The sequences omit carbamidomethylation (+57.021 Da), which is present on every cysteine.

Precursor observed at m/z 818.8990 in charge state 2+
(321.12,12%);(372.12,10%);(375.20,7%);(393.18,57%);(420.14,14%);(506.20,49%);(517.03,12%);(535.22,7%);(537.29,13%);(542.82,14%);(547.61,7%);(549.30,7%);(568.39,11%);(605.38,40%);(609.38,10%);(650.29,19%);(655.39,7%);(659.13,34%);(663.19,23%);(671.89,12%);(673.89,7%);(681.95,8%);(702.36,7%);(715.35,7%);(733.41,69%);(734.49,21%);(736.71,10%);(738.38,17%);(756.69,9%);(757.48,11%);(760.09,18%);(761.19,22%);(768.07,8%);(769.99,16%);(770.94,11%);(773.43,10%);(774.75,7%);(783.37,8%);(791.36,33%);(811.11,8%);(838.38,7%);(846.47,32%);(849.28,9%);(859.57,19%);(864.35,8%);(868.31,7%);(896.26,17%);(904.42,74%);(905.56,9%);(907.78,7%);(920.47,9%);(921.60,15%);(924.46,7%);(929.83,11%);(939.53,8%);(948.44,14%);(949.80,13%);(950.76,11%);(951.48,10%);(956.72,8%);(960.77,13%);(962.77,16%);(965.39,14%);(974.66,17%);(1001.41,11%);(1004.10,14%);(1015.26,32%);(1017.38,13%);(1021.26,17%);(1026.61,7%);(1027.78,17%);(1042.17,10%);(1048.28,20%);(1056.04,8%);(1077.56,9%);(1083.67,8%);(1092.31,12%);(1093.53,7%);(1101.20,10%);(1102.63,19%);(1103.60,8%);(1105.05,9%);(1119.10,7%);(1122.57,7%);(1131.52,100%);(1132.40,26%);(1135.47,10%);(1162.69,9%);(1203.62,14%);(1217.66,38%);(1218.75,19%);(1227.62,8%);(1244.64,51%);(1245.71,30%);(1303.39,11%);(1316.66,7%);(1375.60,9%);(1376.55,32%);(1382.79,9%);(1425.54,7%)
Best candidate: (fo)-YEVDQQIQVLMDK (confidence 0.90)
Calculated monoisotopic mass: 1635.7814 Da | Explained intensity: 50% | Observed mass: 1635.783 Da | Residues whose order the peaks leave open: Y1-E2, D12-K13
Annotation:
m/z 321.12: b2
m/z 375.20: y3-18
m/z 393.18: y3
m/z 420.14: b3
m/z 506.20: y4
m/z 535.22: b4
m/z 605.38: y5
m/z 609.38: y10^2
m/z 659.13: y11^2
m/z 663.19: b5
m/z 715.35: y6-18
m/z 733.41: y6
m/z 734.49: y6 iso1
m/z 791.36: b6
m/z 846.47: y7
m/z 904.42: b7
m/z 905.56: b7 iso1
m/z 974.66: y8
m/z 1102.63: y9
m/z 1103.60: y9 iso1
m/z 1131.52: b9
m/z 1132.40: b9 iso1
m/z 1217.66: y10
m/z 1218.75: y10 iso1
m/z 1227.62: b10-17
m/z 1244.64: b10
m/z 1245.71: b10 iso1
m/z 1316.66: y11
m/z 1375.60: b11

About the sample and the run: The sample comes from Homo sapiens. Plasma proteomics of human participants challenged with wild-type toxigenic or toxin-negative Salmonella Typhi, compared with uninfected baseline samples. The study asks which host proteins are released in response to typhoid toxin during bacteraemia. The sample: material: blood plasma, immunodepleted of 14 abundant proteins. The proteins had been digested by trypsin. Fragmentation by CID; spectra measured on LTQ Orbitrap Elite. Fragments were measured at unit resolution, so match them within 0.5 m/z.